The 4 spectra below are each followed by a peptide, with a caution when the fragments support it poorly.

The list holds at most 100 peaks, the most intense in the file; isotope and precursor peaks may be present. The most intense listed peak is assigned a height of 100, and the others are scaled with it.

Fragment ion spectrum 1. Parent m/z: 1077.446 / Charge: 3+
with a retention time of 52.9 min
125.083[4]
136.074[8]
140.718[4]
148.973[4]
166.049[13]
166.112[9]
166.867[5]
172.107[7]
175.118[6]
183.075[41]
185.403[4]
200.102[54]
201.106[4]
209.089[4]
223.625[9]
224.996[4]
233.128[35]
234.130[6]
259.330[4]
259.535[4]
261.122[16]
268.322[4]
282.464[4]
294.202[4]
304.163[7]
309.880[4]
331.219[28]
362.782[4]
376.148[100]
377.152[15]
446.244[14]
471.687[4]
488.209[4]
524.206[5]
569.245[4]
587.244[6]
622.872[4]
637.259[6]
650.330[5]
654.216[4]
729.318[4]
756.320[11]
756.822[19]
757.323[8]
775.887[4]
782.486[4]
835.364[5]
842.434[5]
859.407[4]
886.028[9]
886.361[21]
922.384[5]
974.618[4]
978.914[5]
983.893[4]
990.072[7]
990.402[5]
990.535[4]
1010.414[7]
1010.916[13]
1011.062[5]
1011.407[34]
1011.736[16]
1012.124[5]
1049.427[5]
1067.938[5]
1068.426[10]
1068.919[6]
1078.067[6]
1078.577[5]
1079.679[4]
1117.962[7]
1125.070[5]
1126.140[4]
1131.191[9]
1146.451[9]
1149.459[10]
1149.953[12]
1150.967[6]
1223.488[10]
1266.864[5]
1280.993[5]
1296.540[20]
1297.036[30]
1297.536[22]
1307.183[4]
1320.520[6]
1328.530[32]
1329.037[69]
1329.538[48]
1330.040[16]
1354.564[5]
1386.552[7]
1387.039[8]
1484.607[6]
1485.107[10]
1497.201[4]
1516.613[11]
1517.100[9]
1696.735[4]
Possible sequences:
- AQPYDPNFYDETYDYGGFTMM(ox)FDDRR - 45%
- AQPYDPNFYDETYDYGGFTM(ox)MFDDRR - 45%
Too few site-determining ions to place the modification firmly.
Annotated peaks for the leading candidate:
376.148 → int. PYD
1329.037 → y21²⁺+i
200.102 → b2
1329.538 → y21²⁺+2i
183.075 → b2-NH3
1328.530 → y21²⁺
1297.036 → y21-CH4SO²⁺+i
331.219 → y2
1297.536 → y21-CH4SO²⁺+2i
886.361 → y14-H2O²⁺
1296.540 → y21-CH4SO²⁺
756.822 → y12²⁺+i
1330.040 → y21²⁺+3i
377.152 → int. PYD+i
446.244 → y3
1010.916 → y16²⁺+i
1149.953 → y18²⁺+i
756.320 → y12²⁺
1149.459 → y18²⁺
223.625 → y3²⁺
166.112 → y2²⁺
757.323 → y12²⁺+2i
136.074 → Imm-Y
172.107 → a2
1010.414 → y16²⁺
637.259 → int. PNFYD
587.244 → int. PYDPN
175.118 → y1
1067.938 → y17²⁺
201.106 → b2+i

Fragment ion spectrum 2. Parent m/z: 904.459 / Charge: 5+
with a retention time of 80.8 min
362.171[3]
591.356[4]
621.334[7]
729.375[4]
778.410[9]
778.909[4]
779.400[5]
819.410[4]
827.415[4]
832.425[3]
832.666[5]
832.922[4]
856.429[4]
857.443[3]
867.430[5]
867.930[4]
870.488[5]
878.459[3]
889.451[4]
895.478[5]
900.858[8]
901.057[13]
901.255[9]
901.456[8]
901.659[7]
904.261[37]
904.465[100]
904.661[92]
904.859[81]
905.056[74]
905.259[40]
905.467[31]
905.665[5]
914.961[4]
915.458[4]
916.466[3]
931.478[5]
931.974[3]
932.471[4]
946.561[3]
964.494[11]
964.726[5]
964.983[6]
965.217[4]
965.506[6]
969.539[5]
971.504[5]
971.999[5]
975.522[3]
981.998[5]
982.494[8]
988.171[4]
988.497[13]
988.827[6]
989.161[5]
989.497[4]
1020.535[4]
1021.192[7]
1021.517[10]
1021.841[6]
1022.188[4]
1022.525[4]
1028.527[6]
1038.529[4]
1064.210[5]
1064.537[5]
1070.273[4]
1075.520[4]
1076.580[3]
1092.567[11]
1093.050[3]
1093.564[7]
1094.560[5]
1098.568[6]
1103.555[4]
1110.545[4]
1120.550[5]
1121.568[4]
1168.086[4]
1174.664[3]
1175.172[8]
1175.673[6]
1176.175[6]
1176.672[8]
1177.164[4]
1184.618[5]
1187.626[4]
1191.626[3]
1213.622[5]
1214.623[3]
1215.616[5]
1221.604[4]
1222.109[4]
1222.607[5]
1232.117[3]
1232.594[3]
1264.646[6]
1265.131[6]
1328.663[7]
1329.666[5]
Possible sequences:
- KLQIQC(cam)VVEDDKVGTDLLEEEITKFEEHVQSVDIAAFNK isolated at M+1 - 90%
Annotated peaks:
904.465 → prec⁵⁺+i
904.661 → prec⁵⁺+2i
904.859 → prec⁵⁺+3i
904.261 → prec⁵⁺
988.497 → y26³⁺+i
901.057 → prec-NH3⁵⁺+i
964.494 → y9
1092.567 → y10
901.255 → prec-NH3⁵⁺+2i
778.410 → y7
901.456 → prec-NH3⁵⁺+3i
900.858 → prec-NH3⁵⁺
982.494 → y17²⁺+i
1021.192 → y27³⁺
1328.663 → b11
1093.564 → y10+i
988.827 → y26³⁺+2i
1213.622 → b10
1329.666 → b11+i
981.998 → y17²⁺
1222.607 → b21²⁺+2i
931.478 → y16²⁺
867.430 → y15²⁺
971.999 → b17²⁺+i
969.539 → b8
870.488 → b7
971.504 → b17²⁺
989.161 → y26³⁺+3i
1094.560 → y10+2i
1222.109 → b21²⁺+i
915.458 → b16²⁺+i
932.471 → y16²⁺+2i
867.930 → y15²⁺+i
988.171 → y26³⁺
729.375 → y13²⁺
1221.604 → b21²⁺
914.961 → b16²⁺
1038.529 → y18²⁺
1214.623 → b10+i
931.974 → y16²⁺+i
1191.626 → y11
1232.117 → y21²⁺

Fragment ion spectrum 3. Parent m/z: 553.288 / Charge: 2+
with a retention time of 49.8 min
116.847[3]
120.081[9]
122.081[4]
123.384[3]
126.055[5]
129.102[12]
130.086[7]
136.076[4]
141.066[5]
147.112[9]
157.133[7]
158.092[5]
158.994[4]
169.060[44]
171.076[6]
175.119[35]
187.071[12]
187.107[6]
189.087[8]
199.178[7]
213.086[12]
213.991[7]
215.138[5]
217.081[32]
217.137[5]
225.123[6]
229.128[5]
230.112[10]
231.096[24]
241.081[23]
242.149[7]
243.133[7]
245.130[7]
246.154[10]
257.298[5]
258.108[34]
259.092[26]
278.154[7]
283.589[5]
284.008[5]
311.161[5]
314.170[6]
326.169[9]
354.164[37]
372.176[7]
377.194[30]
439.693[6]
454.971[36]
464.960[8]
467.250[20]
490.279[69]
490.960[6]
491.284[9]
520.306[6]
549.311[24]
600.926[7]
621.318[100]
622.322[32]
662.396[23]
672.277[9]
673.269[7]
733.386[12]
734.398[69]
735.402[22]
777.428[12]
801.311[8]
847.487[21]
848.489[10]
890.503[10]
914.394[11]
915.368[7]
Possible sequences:
- EEILMLMAR - 99%
Annotated peaks:
621.318 → y5
490.279 → y4
734.398 → y6
354.164 → b3-H2O
175.119 → y1
622.322 → y5+i
377.194 → y3
259.092 → b2
231.096 → a2
241.081 → b2-H2O
735.402 → y6+i
847.487 → y7
467.250 → b4-H2O
246.154 → y2
848.489 → y7+i
491.284 → y4+i
245.130 → int. LM
243.133 → int. EI
372.176 → b3
225.123 → int. EI-H2O
217.137 → int. LM-CO
311.161 → y5²⁺
158.092 → y1-NH3
215.138 → int. EI-CO
229.128 → y2-NH3

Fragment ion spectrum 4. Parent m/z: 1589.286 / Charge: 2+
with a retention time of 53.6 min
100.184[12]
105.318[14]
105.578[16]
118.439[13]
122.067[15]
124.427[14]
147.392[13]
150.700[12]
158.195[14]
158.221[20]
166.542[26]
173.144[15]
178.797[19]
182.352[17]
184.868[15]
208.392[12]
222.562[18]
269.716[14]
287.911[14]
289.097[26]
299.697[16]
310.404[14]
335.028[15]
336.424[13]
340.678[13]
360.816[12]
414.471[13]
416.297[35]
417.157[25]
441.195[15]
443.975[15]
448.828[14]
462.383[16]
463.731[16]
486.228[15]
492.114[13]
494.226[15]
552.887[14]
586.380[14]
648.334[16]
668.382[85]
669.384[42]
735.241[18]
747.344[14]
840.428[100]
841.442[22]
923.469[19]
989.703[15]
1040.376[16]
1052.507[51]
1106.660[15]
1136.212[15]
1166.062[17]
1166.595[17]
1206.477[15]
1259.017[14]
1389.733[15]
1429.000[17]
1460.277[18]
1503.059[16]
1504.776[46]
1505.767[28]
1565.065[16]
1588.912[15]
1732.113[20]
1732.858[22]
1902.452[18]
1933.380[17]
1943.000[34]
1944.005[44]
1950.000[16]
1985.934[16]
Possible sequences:
- YASIC(cam)QQN(deam)GIVPIVEPEILPDGDHDLKR - 60%
- YASIC(cam)Q(deam)QNGIVPIVEPEILPDGDHDLKR - 10%
- YASIC(cam)QQ(deam)NGIVPIVEPEILPDGDHDLKR - 10%
- YASIC(cam)QQNGIVPIVEPEILPDGDHDLKR isolated at M+1 - 5%
Annotated peaks for the leading candidate:
840.428 → y7
668.382 → y5
1052.507 → y9
1504.776 → y13
1944.005 → y17+i
669.384 → y5+i
416.297 → y3
1943.000 → y17
1505.767 → y13+i
1732.858 → y15

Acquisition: The analysed material came from Homo sapiens. The proteins had been digested by trypsin. Peptides were fragmented with HCD.